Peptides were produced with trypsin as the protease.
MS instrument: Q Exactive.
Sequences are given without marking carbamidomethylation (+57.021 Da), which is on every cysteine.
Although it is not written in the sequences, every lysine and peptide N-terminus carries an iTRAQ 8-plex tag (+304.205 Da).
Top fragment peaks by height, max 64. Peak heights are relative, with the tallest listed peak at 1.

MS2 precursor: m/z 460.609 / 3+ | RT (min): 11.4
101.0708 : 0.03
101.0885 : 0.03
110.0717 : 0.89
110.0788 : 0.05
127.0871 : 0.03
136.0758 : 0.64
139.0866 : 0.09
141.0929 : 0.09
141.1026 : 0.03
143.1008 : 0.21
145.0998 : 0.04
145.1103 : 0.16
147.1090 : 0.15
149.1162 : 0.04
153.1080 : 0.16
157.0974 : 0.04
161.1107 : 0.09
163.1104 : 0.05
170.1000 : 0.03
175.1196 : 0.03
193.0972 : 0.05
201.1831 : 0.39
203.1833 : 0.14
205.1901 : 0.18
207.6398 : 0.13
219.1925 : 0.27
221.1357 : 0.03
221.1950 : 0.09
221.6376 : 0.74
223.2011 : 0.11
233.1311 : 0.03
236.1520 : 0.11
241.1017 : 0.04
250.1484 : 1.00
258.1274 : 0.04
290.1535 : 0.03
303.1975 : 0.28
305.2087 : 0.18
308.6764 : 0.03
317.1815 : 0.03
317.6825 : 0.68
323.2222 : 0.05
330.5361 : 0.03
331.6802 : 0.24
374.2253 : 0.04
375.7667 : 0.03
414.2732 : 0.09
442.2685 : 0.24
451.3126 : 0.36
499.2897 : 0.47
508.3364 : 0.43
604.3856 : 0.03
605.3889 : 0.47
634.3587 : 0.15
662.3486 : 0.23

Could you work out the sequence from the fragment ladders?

Given a precursor m/z of 460.609 and a charge of 3+, the neutral mass equals 1378.805 Da.

y ladder as read from the C-terminus, with water plus a proton (19.018) as the base:
y1 451.3126: +432.2948 = K(+304.21)
y2 508.3364: +57.0238 = G
y3 605.3889: +97.0525 = P
What is left from the last y ion to MH+: 774.42 = a gap, not read here

b series | from N-terminus | start H+ (1.007):
b1 442.2685: +441.2612 = H with the terminal +304.21
b2 499.2897: +57.0212 = G
b3 662.3486: +163.0589 = Y

b 662.3486 plus y 605.3889 differs from the neutral mass plus two protons by 113.08 = L/I

The matched peptide is HGYIPGK, calculated mass 1378.818 Da. Note that the steps do not separate L from I.

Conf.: very likely
Interpreted peaks: 110.0717 is immonium H, 136.0758 is immonium Y, 221.6376 is b1 2+, 250.1484 is b2 2+, 303.1975 is y3 2+, 305.2087 is tag ion, 331.6802 is b3 2+, 414.2732 is a1, 442.2685 is b1, 451.3126 is y1, 499.2897 is b2, 508.3364 is y2, 605.3889 is y3, 634.3587 is a3, 662.3486 is b3